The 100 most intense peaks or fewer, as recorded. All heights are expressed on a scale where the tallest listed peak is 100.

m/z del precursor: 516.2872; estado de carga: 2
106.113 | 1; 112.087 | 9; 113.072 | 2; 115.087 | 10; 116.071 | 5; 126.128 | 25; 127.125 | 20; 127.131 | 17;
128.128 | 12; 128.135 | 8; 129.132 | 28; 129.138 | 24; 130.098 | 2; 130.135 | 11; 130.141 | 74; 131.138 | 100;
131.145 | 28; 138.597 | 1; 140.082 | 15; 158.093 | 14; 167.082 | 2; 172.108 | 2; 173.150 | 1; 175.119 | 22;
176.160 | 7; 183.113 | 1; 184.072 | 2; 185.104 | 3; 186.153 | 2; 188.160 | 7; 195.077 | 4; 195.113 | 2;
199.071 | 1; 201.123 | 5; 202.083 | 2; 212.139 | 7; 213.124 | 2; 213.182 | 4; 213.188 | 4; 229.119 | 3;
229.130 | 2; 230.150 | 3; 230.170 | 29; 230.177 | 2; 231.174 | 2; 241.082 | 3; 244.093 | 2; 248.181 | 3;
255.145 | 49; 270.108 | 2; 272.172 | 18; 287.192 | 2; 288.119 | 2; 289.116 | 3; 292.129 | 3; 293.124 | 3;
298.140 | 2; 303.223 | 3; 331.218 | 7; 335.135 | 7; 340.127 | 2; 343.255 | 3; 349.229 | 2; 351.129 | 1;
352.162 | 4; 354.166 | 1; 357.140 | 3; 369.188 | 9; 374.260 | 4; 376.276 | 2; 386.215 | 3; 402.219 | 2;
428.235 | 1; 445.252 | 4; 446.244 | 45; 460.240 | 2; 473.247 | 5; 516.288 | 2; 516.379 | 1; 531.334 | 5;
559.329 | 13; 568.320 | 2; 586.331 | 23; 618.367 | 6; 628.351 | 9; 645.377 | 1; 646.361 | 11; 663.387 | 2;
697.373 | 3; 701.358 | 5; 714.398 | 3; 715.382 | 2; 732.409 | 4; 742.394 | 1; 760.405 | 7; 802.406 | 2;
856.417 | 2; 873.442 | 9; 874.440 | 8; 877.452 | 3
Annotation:
R-NH3 immonium 112.087
reporter 126.128
reporter 127.125
reporter 127.131
reporter 128.128
reporter 128.135
reporter 129.132
reporter 129.138
reporter 130.135
reporter 130.141
reporter 131.138
reporter 131.145
y1-NH3 158.093
y1 175.119
internal-LS-H2O 183.113
internal-SN-H2O 184.072
internal-LS 201.123
internal-SN 202.083
internal-DL 229.119
tag ion 230.170
tag ion 13C 231.174
y2-NH3 255.145
y2 272.172
a1 303.223
b1 331.218
y3-NH3 369.188
y3 386.215
b2-H2O 428.235
b2 446.244
y4 473.247
p 2+ 516.288
a3 531.334
b3 559.329
y5-H2O 568.320
y5 586.331
a4 618.367
b4-H2O 628.351
b4 646.361
y6 701.358
a5 732.409
b5-H2O 742.394
b5 760.405
Candidates:
* [TMT6plex]-TDLSNPR: high
Calculated monoisotopic mass: 1030.5610 Da; Error: -1.1 ppm; Intensity explained: 78%; Neutral mass: 1030.560 Da; Residues whose order the peaks leave open: none

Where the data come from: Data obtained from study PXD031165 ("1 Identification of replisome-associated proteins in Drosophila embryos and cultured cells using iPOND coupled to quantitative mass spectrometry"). Sample source (organism): Drosophila melanogaster. iPOND (isolation of proteins on nascent DNA) coupled to TMT quantitative proteomics was used to identify replication fork-associated proteins in post-MZT Drosophila embryos and cultured S2 cells. EdU pulse-labelled samples were compared with thymidine chase controls across biological replicates multiplexed in one TMT experiment per system. Sample details: material: whole embryos; time: 3-5 h after egg laying (post-MZT); extract: iPOND streptavidin pull-down of EdU-labelled nascent chromatin; multiplexed conditions: EdU pulse and thymidine chase replicates. Protease: trypsin. Spectra were acquired by HCD fragmentation.